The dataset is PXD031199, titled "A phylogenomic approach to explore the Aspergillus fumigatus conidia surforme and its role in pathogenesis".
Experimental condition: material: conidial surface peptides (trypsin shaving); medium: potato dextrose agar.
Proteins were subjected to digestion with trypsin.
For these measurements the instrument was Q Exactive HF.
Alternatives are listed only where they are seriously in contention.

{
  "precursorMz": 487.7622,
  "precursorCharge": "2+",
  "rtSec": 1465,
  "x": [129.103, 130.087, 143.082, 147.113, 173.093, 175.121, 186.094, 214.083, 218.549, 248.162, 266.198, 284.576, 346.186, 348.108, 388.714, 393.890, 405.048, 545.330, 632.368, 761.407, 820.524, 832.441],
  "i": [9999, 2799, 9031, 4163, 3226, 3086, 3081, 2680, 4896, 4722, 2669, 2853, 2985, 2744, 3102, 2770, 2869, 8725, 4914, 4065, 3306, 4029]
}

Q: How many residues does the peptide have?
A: The peptide has 10 residues.

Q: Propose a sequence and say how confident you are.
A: AAAESPSLTK
Match confidence: 99%

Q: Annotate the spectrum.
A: 129.103 -> y1-H2O, 143.082 -> b2, 545.330 -> y5, 632.368 -> y6, 248.162 -> y2, 147.113 -> y1, 761.407 -> y7, 832.441 -> y8, 130.087 -> y1-NH3

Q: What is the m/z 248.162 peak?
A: m/z 248.162 is due to y2, that is, the last 2 residues (TK), charge 1+.